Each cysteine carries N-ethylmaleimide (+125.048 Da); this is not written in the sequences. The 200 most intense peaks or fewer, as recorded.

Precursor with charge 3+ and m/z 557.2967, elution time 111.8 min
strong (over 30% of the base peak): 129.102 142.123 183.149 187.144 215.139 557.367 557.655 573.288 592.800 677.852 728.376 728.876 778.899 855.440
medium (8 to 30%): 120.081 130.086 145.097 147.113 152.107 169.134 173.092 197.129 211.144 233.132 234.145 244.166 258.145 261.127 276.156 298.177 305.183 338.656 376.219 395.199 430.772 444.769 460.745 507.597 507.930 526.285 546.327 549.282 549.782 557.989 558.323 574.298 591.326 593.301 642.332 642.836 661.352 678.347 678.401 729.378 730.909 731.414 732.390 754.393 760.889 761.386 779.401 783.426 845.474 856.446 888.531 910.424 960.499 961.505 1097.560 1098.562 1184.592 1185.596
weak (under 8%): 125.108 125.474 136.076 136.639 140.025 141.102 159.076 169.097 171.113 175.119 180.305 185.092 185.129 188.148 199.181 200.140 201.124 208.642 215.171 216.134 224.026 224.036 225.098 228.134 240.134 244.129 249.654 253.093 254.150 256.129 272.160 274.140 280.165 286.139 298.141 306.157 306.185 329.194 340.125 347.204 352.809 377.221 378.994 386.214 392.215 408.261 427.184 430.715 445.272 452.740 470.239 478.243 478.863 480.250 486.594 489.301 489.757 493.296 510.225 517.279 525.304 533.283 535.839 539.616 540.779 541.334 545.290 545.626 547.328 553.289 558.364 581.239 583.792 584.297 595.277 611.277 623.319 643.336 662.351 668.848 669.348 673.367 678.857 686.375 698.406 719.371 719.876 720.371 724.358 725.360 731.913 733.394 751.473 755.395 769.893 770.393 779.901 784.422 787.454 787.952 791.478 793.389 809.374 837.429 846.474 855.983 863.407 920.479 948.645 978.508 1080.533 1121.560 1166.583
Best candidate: LTTAVSHDLADGLAASK
Confidence: secure, 99%
Competing matches: none in contention
Chemical formula: C71H120N20O26; Bond coverage: 16 of 16; Source protein: CIN85 and CD2AP related, isoform J (cindr, A0A0B4KI34); Organism: Drosophila melanogaster; Measured neutral mass: 1668.868 Da
What each peak is: y15++ = 728.376, a2 = 187.144, y15++ M+1 = 728.876, b2 = 215.139, y16++ = 778.899, y1-H2O = 129.102, y12++ = 592.800, y14++ = 677.852, y2 = 234.145, y13++ = 642.332, y16++ M+1 = 779.401, y1 = 147.113, y7 = 661.352, y10 = 960.499, y15++ M+2 = 729.378, b2-H2O = 197.129, y6 = 546.327, y8 = 732.390, y13++ M+1 = 642.836, y11++ = 549.282, y9 = 845.474, y4 = 376.219, y1-NH3 = 130.086, y3 = 305.183, TA internal = 173.092, TA-CO internal = 145.097, y12 = 1184.592, y11 = 1097.560, b3-H2O = 298.177, AVS internal = 258.145, y11++ M+1 = 549.782, y12 M+1 = 1185.596, y12++ M+1 = 593.301, y11 M+1 = 1098.562, y10 M+1 = 961.505, b9-H2O++ = 460.745, y2-H2O = 216.134, y16++ M+2 = 779.901, y15-H2O++ = 719.371, a2 M+1 = 188.148, y9 M+1 = 846.474, SH internal = 225.098, y6 M+1 = 547.328, y8 M+1 = 733.394, y16-NH3++ = 770.393, y11-NH3 = 1080.533, y12-H2O++ = 583.792, TAV-H2O internal = 254.150, b9-H2O = 920.479, y16-H2O++ = 769.893, y15-H2O++ M+1 = 719.876, AS internal = 159.076, y14-H2O++ = 668.848, AVS-H2O internal = 240.134, TTA internal = 274.140, y15-H2O++ M+2 = 720.371, y13++ M+2 = 643.336, SHD internal = 340.125, HD internal = 253.093, y7 M+1 = 662.351, DGL internal = 286.139, y14-H2O++ M+1 = 669.348, AV internal = 171.113, TTA-H2O internal = 256.129, TAV internal = 272.160, y4 M+1 = 377.221, y12-H2O++ M+1 = 584.297, y12-H2O = 1166.583, y5 = 489.301, y3 M+1 = 306.185, LA internal = 185.129

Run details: The sample was sourced from Drosophila melanogaster. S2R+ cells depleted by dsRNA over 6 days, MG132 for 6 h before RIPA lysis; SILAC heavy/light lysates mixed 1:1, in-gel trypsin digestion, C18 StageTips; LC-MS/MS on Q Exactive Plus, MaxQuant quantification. Peptides were produced with trypsin as the protease. Recorded with HCD fragmentation (instrument: Q Exactive Plus).